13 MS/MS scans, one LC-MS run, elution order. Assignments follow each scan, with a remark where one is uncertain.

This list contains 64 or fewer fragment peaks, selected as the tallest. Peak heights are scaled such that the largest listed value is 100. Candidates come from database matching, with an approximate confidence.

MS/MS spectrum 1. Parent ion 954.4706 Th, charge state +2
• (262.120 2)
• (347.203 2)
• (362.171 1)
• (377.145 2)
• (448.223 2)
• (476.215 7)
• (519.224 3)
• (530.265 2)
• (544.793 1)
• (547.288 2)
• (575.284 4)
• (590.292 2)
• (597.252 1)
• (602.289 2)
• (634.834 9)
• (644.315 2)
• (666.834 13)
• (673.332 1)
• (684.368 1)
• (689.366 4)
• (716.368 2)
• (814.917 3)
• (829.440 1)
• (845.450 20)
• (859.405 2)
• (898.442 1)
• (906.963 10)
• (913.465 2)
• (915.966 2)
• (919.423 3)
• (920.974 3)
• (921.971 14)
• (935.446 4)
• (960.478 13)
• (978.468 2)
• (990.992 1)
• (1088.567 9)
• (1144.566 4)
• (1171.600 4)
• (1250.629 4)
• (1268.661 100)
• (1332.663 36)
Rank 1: VDFNVPM[Oxidation]KDGVVQDATR with an M+1 precursor, probability 0.95
Peaks accounted for: 347.20 is y_3 | 362.17 is b_3 | 377.15 is DFN internal | 448.22 is a_4 | 476.22 is b_4 | 544.79 is y_10++ | 547.29 is a_5 | 575.28 is b_5 | 590.29 is y_5 | 634.83 is y_12-CH4SO++ | 666.83 is y_12++ | 684.37 is y_13-CH4SO++ | 689.37 is y_6 | 716.37 is y_13++ | 845.45 is y_8 | 921.97 is prec-CH4SO++ | 960.48 is y_9 | 1088.57 is y_10 | 1268.66 is y_12-CH4SO | 1332.66 is y_12

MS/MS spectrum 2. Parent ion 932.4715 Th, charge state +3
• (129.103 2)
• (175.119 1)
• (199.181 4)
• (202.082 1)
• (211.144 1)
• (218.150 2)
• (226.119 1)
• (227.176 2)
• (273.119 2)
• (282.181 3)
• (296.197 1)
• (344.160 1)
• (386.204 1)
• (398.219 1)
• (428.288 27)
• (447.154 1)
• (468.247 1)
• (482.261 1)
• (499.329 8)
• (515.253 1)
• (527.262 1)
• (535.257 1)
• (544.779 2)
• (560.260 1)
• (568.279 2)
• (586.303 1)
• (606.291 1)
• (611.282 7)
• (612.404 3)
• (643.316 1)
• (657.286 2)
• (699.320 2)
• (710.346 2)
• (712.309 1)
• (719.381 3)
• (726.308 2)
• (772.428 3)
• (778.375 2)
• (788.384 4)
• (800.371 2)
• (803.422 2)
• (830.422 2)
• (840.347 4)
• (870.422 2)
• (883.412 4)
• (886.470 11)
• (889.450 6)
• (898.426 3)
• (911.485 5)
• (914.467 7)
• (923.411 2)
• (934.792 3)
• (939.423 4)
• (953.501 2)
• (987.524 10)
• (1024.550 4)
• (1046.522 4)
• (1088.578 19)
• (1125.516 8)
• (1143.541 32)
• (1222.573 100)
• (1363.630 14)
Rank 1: KM[Oxidation]TQAELAQAINEKPSVVNDYESGR with an M+1 precursor, probability 0.85; or another sequence or form, probability 0.15
Peaks accounted for: 175.12 is y_1 | 344.16 is b_6-H2O++ | 544.78 is b_10++ | 611.28 is y_5 | 726.31 is y_6 | 788.38 is y_14-H2O++ | 840.35 is y_7 | 889.45 is b_8 | 939.42 is y_8 | 1024.55 is b_10-CH4SO | 1125.52 is y_10 | 1222.57 is y_11

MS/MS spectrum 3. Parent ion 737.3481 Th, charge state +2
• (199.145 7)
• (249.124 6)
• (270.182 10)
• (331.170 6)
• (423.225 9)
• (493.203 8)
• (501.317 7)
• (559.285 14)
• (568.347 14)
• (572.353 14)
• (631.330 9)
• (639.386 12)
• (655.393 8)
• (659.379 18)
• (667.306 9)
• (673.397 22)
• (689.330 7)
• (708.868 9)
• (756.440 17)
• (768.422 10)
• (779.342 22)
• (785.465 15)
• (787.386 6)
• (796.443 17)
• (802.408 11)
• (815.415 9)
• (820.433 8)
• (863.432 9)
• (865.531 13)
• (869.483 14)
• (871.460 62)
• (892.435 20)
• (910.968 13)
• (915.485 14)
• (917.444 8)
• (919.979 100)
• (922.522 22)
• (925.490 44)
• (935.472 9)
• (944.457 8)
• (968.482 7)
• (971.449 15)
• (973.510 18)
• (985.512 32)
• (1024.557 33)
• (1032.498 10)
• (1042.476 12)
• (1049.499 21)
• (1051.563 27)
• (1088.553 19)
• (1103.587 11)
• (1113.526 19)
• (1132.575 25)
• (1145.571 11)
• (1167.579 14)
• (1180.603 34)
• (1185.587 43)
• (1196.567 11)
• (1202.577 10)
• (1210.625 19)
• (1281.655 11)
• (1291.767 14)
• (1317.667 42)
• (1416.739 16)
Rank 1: EFFNDM[Oxidation]TALNVR with an M+1 precursor, probability 0.90
Peaks accounted for: 249.12 is a_2 | 501.32 is y_4 | 572.35 is y_5 | 655.39 is y_6-H2O | 673.40 is y_6 | 756.44 is y_7-CH4SO | 802.41 is y_7-H2O | 820.43 is y_7 | 871.46 is y_8-CH4SO | 917.44 is y_8-H2O | 935.47 is y_8 | 1049.50 is y_9 | 1132.58 is y_10-CH4SO | 1196.57 is y_10

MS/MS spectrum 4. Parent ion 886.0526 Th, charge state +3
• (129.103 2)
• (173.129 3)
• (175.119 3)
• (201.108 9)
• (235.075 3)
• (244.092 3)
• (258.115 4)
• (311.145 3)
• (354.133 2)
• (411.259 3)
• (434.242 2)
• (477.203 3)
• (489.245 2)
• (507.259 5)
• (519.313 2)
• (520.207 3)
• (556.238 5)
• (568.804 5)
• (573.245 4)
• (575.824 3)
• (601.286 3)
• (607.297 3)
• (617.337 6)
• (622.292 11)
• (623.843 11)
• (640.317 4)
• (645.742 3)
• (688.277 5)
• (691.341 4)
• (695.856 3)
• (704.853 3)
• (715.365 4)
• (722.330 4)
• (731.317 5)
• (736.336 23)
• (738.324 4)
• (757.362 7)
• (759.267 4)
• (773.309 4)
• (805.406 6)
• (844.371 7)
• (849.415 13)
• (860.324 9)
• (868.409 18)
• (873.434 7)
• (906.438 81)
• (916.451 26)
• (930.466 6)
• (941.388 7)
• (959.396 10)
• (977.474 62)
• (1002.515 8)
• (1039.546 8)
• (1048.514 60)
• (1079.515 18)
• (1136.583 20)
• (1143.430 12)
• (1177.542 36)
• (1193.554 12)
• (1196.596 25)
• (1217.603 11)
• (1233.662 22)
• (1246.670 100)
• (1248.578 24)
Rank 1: SLQDEDGDVDSM[Oxidation]VAEAAGLNDC[Carbamidomethyl]LSK with an M+1 precursor, probability 0.99
Peaks accounted for: 129.10 is y_1-H2O | 173.13 is a_2 | 235.08 is SM[Oxidation] internal | 244.09 is QD internal | 489.25 is y_9++ | 507.26 is y_4 | 573.25 is b_5 | 622.29 is y_5 | 688.28 is b_6 | 736.34 is y_6 | 849.42 is y_7 | 860.32 is b_8 | 906.44 is y_8 | 941.39 is b_9-H2O | 959.40 is b_9 | 977.47 is y_9 | 1048.51 is y_10 | 1143.43 is b_11-H2O | 1177.54 is y_11 | 1248.58 is y_12

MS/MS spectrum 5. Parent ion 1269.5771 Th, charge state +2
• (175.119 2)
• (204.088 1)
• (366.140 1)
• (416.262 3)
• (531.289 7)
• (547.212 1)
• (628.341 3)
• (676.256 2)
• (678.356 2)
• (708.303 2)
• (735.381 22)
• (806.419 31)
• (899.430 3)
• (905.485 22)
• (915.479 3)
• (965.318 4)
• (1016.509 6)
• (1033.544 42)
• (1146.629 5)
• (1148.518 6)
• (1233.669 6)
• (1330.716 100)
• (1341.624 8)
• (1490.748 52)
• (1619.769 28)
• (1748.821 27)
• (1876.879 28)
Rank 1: GNAPSSM[Oxidation]GAEEC[Carbamidomethyl]PSIQVAGFDLQR with an M+1 precursor, probability 0.90; or GN[Deamidated]APSSM[Oxidation]GAEEC[Carbamidomethyl]PSIQVAGFDLQR, probability 0.05
Peaks accounted for for the first candidate: 175.12 is y_1 | 416.26 is y_3 | 531.29 is y_4 | 678.36 is y_5 | 735.38 is y_6 | 806.42 is y_7 | 905.49 is y_8 | 1016.51 is y_9-NH3 | 1033.54 is y_9 | 1146.63 is y_10 | 1233.67 is y_11 | 1330.72 is y_12 | 1490.75 is y_13 | 1748.82 is y_15 | 1876.88 is y_17

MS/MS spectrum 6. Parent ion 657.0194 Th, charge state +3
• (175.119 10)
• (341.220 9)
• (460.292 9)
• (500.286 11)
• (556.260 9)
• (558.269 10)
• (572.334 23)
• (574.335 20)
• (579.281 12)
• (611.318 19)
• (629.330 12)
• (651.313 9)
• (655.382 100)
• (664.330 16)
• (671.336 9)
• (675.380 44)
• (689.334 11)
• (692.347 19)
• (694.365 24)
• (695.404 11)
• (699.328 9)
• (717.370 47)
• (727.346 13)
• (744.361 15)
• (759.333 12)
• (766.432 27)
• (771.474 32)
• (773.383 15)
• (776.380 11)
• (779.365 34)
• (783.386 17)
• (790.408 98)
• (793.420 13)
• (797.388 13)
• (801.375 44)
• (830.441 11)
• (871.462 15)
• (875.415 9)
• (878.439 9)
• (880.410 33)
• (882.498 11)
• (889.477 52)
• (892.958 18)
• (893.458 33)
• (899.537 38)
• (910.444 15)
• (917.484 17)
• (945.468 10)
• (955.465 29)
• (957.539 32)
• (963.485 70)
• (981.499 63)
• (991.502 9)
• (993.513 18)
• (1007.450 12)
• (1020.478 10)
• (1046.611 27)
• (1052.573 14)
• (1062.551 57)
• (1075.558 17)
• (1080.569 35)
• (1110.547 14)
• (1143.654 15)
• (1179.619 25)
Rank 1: ALDLSH[Carbamidomethyl]VTSVVDTNVSVR, probability 0.65; or ALD[Carbamidomethyl]LSHVTSVVDTNVSVR, probability 0.05; or another sequence or form, probability 0.30
Peaks accounted for for the first candidate: 175.12 is y_1 | 460.29 is y_4 | 574.34 is y_5 | 675.38 is y_6 | 694.37 is b_6 | 773.38 is y_7-NH3 | 790.41 is y_7 | 793.42 is b_7 | 871.46 is y_8-H2O | 889.48 is y_8 | 892.96 is y_16++ | 893.46 is y_16++ isotope | 963.49 is b_9-H2O | 981.50 is b_9 | 1052.57 is a_10 | 1062.55 is b_10-H2O | 1075.56 is y_10 | 1080.57 is b_10 | 1179.62 is b_11

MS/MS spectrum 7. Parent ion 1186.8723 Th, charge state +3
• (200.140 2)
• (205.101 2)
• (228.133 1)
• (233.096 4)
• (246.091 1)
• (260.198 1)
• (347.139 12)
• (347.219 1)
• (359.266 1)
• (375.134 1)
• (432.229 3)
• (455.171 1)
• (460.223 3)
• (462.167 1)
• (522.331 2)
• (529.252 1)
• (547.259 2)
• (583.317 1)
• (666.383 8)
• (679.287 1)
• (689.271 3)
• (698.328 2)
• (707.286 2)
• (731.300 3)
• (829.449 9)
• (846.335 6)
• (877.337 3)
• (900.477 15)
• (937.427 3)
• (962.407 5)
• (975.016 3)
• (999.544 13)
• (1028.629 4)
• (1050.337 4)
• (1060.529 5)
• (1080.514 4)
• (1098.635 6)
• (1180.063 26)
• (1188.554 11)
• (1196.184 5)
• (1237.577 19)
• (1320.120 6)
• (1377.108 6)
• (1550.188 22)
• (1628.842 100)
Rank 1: TMNISC[Carbamidomethyl]VDYN[Deamidated]GGFAC[Carbamidomethyl]THPSTNMVVAYGSYVLK with an M+1 precursor, probability 0.90
Peaks accounted for: 200.14 is NI-CO internal | 205.10 is a_2 | 228.13 is NI internal | 233.10 is b_2 | 246.09 is MN internal | 260.20 is y_2 | 347.14 is b_3 | 359.27 is y_3 | 375.13 is C[Carbamidomethyl]VD internal | 432.23 is a_4 | 460.22 is b_4 | 462.17 is SC[Carbamidomethyl]VD internal | 522.33 is y_4 | 529.25 is b_5-H2O | 547.26 is b_5 | 666.38 is y_6 | 679.29 is a_6 | 689.27 is b_6-H2O | 707.29 is b_6 | 829.45 is y_7 | 900.48 is y_8 | 999.54 is y_9 | 1098.64 is y_10 | 1180.06 is y_22++ | 1237.58 is y_23++ | 1628.84 is y_15

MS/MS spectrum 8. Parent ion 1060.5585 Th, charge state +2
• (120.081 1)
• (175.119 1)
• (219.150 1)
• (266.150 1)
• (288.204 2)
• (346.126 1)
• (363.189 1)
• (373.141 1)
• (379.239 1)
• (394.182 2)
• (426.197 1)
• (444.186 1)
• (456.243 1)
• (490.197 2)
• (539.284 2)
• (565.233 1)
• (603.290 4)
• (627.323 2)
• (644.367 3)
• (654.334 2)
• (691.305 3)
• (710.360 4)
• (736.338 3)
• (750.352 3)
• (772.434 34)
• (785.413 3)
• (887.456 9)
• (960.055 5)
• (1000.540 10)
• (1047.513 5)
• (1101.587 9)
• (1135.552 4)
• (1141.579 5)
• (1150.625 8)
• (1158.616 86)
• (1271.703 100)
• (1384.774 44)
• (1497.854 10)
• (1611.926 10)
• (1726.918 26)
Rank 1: FVM[Oxidation]N[Deamidated]GGLILGTLDGANIEIR, probability 0.90
Peaks accounted for: 120.08 is imm F | 175.12 is y_1 | 219.15 is a_2 | 288.20 is y_2 | 394.18 is b_3 | 644.37 is y_5 | 736.34 is b_7 | 772.43 is y_7 | 887.46 is y_8 | 1000.54 is y_9 | 1101.59 is y_10 | 1141.58 is y_11-NH3 | 1158.62 is y_11 | 1271.70 is y_12 | 1384.77 is y_13 | 1497.85 is y_14 | 1611.93 is y_16 | 1726.92 is y_17

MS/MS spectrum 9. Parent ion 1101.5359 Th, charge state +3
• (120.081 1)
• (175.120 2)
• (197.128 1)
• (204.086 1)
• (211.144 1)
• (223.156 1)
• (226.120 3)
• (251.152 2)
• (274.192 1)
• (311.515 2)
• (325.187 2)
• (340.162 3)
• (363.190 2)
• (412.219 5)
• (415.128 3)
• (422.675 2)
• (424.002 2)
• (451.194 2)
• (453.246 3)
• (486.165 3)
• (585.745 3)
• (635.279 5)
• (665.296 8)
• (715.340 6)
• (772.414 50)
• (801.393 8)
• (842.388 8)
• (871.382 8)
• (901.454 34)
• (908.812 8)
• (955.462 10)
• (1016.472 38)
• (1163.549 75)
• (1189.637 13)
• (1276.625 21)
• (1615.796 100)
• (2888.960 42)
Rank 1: LADGMPLSDNSEVLLEPQNLFDEPAC[Carbamidomethyl]AVVR with an M+3 precursor, probability 0.55; or LADGMPLSDN[Deamidated]SEVLLEPQNLFDEPAC[Carbamidomethyl]AVVR with an M+2 precursor, probability 0.35
Peaks accounted for for the first candidate: 120.08 is imm F | 175.12 is y_1 | 211.14 is PL internal | 226.12 is PQ internal | 274.19 is y_2 | 340.16 is PQN internal | 453.25 is PQNL internal | 715.34 is PQNLFD internal | 772.41 is y_7 | 901.45 is y_8 | 1016.47 is y_9 | 1163.55 is y_10 | 1276.63 is y_11 | 1615.80 is y_14

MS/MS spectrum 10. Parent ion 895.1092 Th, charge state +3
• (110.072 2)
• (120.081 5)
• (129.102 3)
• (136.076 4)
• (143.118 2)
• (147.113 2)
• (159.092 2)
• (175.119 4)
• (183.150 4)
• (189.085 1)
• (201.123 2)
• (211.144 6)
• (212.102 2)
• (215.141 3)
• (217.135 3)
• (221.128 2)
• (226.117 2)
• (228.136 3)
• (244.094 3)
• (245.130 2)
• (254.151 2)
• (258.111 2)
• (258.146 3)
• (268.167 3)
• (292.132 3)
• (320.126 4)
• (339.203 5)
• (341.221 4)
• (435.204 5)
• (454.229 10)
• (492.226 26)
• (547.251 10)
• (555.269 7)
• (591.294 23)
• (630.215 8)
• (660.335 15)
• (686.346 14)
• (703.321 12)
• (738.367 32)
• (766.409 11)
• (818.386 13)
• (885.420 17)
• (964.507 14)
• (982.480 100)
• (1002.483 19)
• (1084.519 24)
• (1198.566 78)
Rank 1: W[Dioxidation]TLNLATSDLPLQDTPFFVGC[Carbamidomethyl]QK, probability 0.85; or another sequence or form, probability 0.15
Peaks accounted for: 120.08 is imm F | 129.10 is y_1-H2O | 147.11 is y_1 | 159.09 is imm W | 183.15 is LP-CO internal | 211.14 is LP internal | 215.14 is TL internal | 217.14 is PF-CO internal | 228.14 is LN internal | 244.09 is QD internal | 245.13 is PF internal | 258.15 is y_2-NH3 | 292.13 is a_2 | 320.13 is b_2 | 339.20 is PLQ internal | 341.22 is LNL internal | 435.20 is y_3 | 454.23 is PLQD internal | 492.23 is y_4 | 547.25 is b_4 | 591.29 is y_5 | 660.34 is b_5 | 738.37 is y_6 | 885.42 is y_7 | 982.48 is y_8 | 1198.57 is y_10

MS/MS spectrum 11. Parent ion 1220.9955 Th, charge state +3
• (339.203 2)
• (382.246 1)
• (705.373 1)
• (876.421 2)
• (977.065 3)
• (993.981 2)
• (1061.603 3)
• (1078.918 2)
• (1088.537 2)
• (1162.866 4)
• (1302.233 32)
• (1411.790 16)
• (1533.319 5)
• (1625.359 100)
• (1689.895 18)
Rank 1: APLGAPSEDFAPQTRPPVAGISSASNSAGVQLLALLR with an M+2 precursor, probability 0.60; or another sequence or form, probability 0.40
Peaks accounted for: 339.20 is b_4 | 1302.23 is y_26++ | 1533.32 is y_30++ | 1625.36 is y_32++

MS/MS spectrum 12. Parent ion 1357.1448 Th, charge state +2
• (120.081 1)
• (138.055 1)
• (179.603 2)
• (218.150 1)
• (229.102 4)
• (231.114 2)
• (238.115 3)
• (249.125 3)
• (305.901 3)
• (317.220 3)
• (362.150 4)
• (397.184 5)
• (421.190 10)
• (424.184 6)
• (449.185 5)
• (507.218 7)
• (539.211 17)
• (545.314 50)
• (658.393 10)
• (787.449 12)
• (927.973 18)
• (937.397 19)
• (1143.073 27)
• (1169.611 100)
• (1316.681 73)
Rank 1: FTMC[Carbamidomethyl]LFGPPNDDFPEGVELPMVAK with an M+2 precursor, probability 0.85; or another sequence or form, probability 0.15
Peaks accounted for: 120.08 is imm F | 218.15 is y_2 | 229.10 is PM internal | 231.11 is b_2-H2O | 249.13 is b_2 | 317.22 is y_3 | 362.15 is b_3-H2O | 421.19 is C[Carbamidomethyl]LF internal | 424.18 is PPND internal | 539.21 is PPNDD internal | 545.31 is y_5 | 658.39 is y_6 | 787.45 is y_7 | 1169.61 is y_11 | 1316.68 is y_12

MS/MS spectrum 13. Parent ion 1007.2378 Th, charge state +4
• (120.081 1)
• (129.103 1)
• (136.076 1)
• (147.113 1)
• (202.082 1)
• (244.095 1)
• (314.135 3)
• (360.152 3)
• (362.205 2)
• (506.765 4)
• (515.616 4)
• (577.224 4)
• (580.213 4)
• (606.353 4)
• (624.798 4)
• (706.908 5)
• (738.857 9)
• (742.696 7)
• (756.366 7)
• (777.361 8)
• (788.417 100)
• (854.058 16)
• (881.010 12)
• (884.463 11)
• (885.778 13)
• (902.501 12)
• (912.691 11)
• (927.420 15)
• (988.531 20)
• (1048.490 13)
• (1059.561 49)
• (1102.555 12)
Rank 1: NSSASGESTGSLTLSQNDLTAALEC[Carbamidomethyl]VGESVASIPTDLTNK with an M+1 precursor, probability 0.55; or another sequence or form, probability 0.45
Peaks accounted for: 129.10 is y_1-H2O | 147.11 is y_1 | 202.08 is b_2 | 314.14 is PTD internal | 360.15 is b_4 | 362.21 is y_3 | 788.42 is y_7 | 884.46 is y_8-NH3 | 988.53 is y_9 | 1059.56 is y_10

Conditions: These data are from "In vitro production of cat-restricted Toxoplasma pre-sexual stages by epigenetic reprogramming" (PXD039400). The study covers Homo sapiens and Toxoplasma gondii RH. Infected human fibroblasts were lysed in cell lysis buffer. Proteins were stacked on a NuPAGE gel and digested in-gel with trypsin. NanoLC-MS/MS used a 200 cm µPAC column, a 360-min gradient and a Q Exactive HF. The sample: strain: RH AP2XII-1 mAID / AP2XI-2 mAID; material: infected human foreskin fibroblast cells; genotype: AP2XII-1 and AP2XI-2 conditional double knockdown (auxin-inducible degron); treatment: indole-3-acetic acid (AP2 depletion); time: 48 h; medium: DMEM with 10% fetal bovine serum. Protease for the digest: trypsin. The experiment used Q Exactive HF as its mass spectrometer.